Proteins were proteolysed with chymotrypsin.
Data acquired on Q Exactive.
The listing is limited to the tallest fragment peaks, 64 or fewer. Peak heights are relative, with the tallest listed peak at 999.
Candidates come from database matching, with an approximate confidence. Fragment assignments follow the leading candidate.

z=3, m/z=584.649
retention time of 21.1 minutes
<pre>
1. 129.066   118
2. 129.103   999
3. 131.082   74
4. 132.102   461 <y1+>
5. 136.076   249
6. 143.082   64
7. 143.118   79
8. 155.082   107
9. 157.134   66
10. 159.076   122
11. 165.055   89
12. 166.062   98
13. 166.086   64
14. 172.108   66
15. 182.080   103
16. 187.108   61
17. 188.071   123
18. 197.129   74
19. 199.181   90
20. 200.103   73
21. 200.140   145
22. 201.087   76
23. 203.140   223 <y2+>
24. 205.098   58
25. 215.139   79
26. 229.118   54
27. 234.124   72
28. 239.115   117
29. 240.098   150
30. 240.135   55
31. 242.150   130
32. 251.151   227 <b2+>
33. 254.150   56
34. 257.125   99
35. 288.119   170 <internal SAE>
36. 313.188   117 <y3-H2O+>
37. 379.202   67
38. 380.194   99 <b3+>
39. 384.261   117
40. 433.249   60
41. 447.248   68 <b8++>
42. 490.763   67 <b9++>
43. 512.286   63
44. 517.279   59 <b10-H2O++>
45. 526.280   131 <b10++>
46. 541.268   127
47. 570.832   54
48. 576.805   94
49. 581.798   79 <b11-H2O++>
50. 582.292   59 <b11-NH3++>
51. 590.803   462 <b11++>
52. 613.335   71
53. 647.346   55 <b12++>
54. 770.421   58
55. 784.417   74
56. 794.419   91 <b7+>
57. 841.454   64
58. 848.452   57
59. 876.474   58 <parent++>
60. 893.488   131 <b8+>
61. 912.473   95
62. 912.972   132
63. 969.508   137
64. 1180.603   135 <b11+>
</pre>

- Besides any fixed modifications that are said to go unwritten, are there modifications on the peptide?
  Negative.

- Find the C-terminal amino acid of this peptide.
  L/I = leucine or isoleucine.

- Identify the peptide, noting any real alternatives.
    IHEKSQAVSAEIQQAL (0.99)

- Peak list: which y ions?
  y1 and y2.

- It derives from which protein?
  DUF4398 domain-containing protein (NITMOv2_0279, A0A0K2G6Y9), residues 177 to 192.